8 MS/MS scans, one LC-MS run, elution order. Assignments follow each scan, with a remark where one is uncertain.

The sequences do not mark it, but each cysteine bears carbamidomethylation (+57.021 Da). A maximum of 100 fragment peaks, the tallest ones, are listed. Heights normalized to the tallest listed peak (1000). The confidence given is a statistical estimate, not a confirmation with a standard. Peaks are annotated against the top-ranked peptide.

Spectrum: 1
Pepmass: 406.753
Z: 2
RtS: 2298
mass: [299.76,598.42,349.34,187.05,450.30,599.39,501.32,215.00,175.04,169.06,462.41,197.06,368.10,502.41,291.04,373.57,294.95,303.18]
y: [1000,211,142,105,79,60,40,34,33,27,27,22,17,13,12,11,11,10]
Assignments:
299.76 → y5^2
598.42 → y5
349.34 → y6^2
187.05 → a2
599.39 → y5+i
501.32 → y4
215.00 → b2
175.04 → y1
197.06 → b2-H2O
502.41 → y4+i
303.18 → y2
First choice: DVPVVKR
Confidence: 95%
Share of listed intensity explained: 90%
Bond coverage: 5 of 6
Order not shown by the fragments: none

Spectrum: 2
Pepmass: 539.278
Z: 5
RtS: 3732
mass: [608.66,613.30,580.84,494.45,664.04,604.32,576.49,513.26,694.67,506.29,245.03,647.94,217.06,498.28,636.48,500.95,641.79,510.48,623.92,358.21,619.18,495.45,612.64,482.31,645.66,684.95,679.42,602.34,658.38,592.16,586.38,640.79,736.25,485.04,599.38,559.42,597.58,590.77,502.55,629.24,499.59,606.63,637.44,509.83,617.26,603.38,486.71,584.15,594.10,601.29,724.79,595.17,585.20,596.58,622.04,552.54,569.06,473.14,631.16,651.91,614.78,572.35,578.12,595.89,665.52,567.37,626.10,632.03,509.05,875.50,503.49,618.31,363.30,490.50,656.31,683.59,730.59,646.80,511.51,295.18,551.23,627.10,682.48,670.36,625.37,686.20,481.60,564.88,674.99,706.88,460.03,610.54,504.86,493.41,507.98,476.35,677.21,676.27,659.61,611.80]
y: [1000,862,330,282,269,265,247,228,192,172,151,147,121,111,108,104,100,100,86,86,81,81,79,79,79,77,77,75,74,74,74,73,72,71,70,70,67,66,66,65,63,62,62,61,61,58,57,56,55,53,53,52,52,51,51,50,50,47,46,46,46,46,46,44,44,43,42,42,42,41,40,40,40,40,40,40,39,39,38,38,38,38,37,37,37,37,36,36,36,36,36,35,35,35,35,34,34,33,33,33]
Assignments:
494.45 → y4
664.04 → y17^3
245.03 → b2
217.06 → a2
641.79 → b11^2 or y11^2
495.45 → y4+i
682.48 → y6
First choice: DEENSESKLIHEKPFLNSTPHKL
Confidence: 60%
Alternative assignments: anything else [40%]

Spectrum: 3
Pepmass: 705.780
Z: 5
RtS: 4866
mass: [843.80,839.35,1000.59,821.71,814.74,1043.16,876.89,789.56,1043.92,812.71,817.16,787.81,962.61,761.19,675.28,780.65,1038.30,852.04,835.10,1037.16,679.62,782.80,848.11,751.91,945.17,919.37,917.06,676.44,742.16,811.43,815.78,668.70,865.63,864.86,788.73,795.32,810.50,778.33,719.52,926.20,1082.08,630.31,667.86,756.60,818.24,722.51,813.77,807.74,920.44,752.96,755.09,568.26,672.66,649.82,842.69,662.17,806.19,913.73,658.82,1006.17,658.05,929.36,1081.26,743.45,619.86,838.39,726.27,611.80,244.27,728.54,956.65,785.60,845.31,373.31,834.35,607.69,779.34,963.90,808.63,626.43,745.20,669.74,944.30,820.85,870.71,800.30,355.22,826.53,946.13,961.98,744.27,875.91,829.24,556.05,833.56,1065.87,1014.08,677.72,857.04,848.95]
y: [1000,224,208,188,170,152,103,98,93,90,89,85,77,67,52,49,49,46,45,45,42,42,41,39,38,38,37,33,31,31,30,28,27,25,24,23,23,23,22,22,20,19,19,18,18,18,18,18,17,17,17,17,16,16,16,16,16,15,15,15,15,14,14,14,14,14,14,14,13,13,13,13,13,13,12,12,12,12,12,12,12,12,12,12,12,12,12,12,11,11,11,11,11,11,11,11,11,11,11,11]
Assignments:
839.35 → b7-H2O
761.19 → y6
835.10 → b13^2
First choice: DKELEEIRNLEIWKAGEVVRSLRPEHNKH
Confidence: 95%
Share of listed intensity explained: 8%
Bond coverage: 2 of 28
Order not shown by the fragments: D1-W13, K14-R23, P24-H29

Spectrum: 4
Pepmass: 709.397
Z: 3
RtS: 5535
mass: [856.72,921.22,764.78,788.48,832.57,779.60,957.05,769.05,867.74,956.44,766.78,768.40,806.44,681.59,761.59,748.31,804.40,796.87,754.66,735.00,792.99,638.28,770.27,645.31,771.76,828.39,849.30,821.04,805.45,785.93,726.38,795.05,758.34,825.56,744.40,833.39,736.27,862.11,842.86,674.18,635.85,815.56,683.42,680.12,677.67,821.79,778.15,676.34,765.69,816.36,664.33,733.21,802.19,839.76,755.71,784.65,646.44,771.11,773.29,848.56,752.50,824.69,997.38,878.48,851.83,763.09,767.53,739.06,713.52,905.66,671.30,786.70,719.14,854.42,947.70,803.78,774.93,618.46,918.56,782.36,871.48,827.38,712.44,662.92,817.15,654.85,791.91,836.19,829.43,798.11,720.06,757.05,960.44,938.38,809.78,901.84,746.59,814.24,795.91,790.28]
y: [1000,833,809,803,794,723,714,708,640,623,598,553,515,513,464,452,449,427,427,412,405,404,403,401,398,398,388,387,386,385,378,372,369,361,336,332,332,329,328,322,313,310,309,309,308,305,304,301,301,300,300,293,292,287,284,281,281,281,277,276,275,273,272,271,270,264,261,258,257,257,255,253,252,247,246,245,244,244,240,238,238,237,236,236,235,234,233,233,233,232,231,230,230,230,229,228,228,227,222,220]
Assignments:
856.72 → y17^2
921.22 → y18^2
832.57 → y8
806.44 → b16^2
821.04 → y16^2
833.39 → y8+i
960.44 → y9
First choice: DVAEALVRAGALKDSDIAALK
Confidence: 60%
Alternative assignments: anything else [40%]

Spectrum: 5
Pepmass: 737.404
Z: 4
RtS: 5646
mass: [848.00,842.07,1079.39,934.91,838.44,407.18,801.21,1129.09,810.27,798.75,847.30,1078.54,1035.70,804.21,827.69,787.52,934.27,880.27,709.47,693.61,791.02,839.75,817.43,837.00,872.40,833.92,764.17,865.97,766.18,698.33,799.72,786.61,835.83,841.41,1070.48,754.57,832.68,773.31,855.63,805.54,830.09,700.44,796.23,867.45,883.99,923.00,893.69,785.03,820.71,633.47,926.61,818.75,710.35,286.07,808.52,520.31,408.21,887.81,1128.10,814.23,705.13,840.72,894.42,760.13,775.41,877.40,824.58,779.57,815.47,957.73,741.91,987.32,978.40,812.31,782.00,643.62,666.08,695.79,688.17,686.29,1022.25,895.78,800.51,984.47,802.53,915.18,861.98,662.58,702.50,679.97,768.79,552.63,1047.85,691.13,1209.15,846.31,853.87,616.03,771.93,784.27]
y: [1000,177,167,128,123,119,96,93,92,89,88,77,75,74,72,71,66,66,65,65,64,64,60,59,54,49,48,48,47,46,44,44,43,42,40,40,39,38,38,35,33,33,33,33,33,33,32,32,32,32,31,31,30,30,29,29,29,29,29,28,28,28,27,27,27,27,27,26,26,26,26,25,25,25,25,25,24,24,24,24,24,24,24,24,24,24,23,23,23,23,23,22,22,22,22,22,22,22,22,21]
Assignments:
407.18 → y3
801.21 → y22-H2O^3 or y22-NH3^3
810.27 → b24^3
633.47 → y5
286.07 → b3
520.31 → y4
408.21 → y3+i
894.42 → y8
First choice: DGLVSGKFSKPSKIGLLNNPSSSILPYQ
Confidence: 90%
Share of listed intensity explained: 9%
Bond coverage: 5 of 27
Order not shown by the fragments: D1-L3, V4-P20, P26-Q28

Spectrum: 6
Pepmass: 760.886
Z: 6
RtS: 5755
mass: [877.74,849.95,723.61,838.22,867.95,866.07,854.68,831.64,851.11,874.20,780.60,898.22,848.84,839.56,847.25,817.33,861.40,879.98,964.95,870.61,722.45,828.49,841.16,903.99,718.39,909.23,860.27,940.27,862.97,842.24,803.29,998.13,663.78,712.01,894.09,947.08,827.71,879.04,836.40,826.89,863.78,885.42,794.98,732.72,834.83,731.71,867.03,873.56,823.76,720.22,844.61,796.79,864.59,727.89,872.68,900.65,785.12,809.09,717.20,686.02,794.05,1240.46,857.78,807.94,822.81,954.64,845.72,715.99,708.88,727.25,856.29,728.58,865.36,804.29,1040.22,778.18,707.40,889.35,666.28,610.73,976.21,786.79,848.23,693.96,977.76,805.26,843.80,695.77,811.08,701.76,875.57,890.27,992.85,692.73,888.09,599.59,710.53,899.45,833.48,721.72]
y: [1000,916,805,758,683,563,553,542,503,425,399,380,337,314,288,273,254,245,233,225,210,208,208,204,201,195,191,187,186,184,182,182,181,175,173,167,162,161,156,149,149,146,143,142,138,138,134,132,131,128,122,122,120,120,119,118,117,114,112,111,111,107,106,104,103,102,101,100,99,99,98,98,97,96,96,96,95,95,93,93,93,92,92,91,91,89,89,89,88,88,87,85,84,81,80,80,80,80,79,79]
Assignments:
838.22 → b15^2
780.60 → b14^2
898.22 → y15^2
707.40 → y6
710.53 → y12^2
First choice: DLPEPESPRRVAIVDFGHSNYSVSIVEFSRGQFHIKSTVC
Confidence: 90%
Share of listed intensity explained: 9%
Bond coverage: 5 of 39
Order not shown by the fragments: D1-V14, F16-I25, V26-F28, S29-H34, I35-C40

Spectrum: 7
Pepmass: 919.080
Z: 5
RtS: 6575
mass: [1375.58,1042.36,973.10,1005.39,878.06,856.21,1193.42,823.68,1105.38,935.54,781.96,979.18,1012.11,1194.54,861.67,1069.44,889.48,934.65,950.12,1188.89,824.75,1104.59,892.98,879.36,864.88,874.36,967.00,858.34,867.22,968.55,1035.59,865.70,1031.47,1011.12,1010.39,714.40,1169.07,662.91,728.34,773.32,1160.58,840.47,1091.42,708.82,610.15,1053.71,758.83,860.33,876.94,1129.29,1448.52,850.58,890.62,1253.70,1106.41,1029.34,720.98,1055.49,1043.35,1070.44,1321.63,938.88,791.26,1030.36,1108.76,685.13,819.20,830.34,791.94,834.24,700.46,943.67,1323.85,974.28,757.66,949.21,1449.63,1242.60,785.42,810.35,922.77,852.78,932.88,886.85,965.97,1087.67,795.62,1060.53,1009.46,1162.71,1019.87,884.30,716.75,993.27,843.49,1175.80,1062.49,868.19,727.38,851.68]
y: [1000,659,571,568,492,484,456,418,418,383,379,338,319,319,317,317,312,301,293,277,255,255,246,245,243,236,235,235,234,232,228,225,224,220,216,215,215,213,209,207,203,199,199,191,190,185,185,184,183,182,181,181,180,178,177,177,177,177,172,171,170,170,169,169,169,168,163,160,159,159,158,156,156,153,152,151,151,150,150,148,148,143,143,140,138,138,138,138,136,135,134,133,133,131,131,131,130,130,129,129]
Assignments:
973.10 → b25^3
1193.42 → y9
781.96 → y12^2
1194.54 → y9+i
867.22 → y7
1448.52 → y23^2
1321.63 → y10
685.13 → b12^2
868.19 → y7+i
First choice: DPSKPKRLTVFVAEKFPEWQAQYVALLQKYYNESENKF
Confidence: 98%
Share of listed intensity explained: 11%
Bond coverage: 7 of 37
Order not shown by the fragments: D1-V12, A13-K15, F16-A25, L27-Q28, N32-F38

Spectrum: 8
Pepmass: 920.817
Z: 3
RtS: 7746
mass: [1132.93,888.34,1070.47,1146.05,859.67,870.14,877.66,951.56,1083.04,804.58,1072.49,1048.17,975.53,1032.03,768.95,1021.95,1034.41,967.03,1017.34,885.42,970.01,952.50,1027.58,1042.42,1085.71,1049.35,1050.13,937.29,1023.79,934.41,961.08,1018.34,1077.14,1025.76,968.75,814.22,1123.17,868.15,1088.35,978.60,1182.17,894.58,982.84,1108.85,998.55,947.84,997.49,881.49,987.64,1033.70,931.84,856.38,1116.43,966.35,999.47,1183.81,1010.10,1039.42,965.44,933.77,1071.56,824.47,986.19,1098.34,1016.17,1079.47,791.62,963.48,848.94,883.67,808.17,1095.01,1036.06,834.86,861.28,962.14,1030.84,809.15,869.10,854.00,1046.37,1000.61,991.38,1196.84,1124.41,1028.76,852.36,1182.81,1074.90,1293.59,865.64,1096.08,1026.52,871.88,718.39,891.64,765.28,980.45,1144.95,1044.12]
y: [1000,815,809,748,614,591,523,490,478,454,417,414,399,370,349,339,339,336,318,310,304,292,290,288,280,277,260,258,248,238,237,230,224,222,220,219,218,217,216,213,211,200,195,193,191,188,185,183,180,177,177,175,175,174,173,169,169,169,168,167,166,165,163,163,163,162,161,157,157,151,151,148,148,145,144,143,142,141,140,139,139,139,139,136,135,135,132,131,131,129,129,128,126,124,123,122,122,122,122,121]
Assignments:
1132.93 → b21^2
870.14 → b15^2
951.56 → y9
1083.04 → b20^2
952.50 → y9+i
978.60 → y19^2
1182.17 → b22^2
894.58 → y8
First choice: DHLFYEAHVDLLTALAGGQIVVEHL
Confidence: 75%
Alternative assignments: anything else [25%]

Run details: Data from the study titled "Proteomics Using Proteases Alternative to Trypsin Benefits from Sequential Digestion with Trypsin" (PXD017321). Source species: Schizosaccharomyces pombe OY26. The measurements used LTQ Orbitrap Elite as the mass spectrometer and CID for fragmentation. Fragment m/z values are accurate only to about 0.5.